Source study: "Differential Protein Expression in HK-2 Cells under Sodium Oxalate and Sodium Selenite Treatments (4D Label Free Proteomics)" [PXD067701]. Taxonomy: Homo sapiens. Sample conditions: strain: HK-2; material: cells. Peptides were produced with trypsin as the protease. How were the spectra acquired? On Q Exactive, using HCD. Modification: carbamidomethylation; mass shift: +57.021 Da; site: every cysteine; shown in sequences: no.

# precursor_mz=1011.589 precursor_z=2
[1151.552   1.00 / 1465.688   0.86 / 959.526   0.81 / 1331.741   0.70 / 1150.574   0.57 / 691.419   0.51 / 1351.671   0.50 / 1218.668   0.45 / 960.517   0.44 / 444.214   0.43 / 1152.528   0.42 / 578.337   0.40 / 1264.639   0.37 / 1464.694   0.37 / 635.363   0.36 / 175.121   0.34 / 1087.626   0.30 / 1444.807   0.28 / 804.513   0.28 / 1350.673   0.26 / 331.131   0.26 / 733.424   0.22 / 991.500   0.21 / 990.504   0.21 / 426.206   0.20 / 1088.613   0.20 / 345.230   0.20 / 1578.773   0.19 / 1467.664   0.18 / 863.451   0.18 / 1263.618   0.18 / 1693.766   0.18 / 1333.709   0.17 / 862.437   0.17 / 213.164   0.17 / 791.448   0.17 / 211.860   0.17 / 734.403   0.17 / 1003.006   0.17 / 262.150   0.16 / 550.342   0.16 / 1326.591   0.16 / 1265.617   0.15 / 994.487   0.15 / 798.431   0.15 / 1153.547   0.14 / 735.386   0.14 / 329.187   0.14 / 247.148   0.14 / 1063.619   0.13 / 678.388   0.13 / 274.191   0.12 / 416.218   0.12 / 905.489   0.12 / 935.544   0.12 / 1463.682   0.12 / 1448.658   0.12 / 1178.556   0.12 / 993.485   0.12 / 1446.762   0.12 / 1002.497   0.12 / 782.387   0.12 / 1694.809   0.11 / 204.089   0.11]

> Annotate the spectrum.
  175.121 y_1
  274.191 y_2
  959.526 y_8
  1087.626 y_9
  1218.668 y_10
  1331.741 y_11
  1444.807 y_12
  791.448 y_13²⁺
  905.489 y_15²⁺
  213.164 b_2
  578.337 b_5
  691.419 b_6
  804.513 b_7
  935.544 b_8
  1063.619 b_9
  550.342 a_5

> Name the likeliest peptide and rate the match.
- IVVEHIIMKPACPLFVR - 0.99